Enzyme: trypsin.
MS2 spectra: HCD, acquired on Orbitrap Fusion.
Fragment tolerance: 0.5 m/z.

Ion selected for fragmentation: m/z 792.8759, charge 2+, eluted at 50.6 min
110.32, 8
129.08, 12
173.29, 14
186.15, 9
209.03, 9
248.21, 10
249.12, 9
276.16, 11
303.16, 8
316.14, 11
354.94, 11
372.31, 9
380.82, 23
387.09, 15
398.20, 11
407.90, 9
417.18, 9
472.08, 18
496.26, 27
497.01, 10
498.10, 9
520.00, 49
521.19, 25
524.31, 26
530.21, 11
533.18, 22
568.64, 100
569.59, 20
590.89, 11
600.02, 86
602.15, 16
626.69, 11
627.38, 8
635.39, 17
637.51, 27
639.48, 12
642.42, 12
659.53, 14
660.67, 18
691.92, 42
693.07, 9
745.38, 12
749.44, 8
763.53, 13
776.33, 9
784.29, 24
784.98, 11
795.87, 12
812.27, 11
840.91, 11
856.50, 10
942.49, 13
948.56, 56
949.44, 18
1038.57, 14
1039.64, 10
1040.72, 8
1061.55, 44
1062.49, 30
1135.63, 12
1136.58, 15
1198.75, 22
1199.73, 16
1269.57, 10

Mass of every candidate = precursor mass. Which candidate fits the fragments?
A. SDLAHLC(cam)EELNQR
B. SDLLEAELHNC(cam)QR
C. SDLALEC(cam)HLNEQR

(A)

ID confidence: 99%
Fragment assignments:
y9++	600.02
y7+	948.56
y8+	1061.55
y11++	691.92
y8+ M+1	1062.49
a5+	496.26
b6+	637.51
b5+	524.31
parent-H2O++	784.29
y9+	1198.75
y7+ M+1	949.44
y10++	635.39
y9+ M+1	1199.73
y5+	659.53
y4+	530.21
b3+	316.14
y10+	1269.57
y3+	417.18
y2+	303.16
y12++	749.44
imm(H)	110.32